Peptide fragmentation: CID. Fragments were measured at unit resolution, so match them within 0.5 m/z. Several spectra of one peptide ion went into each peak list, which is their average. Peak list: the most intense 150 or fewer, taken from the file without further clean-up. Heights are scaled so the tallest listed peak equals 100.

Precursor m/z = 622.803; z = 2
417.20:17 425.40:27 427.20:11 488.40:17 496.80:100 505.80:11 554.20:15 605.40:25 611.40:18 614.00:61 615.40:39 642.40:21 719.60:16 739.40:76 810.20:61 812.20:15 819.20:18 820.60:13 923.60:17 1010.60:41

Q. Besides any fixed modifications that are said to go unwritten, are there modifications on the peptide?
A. Nope.

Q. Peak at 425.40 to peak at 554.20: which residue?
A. Between the peaks lies a gap of 128.80, matching glutamate (E), for which the residue mass is 129.04.

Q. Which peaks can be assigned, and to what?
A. 425.40 y_3; 554.20 y_4; 739.40 y_6; 810.20 y_7; 923.60 y_8; 1010.60 y_9; 505.80 y_9 2+; 820.60 b_8; 417.20 b_4-H2O; 488.40 b_5-H2O; 614.00 precursor-H2O 2+

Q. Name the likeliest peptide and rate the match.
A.
1. FSSLANAEFMK (99%)

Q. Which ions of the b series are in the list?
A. b8.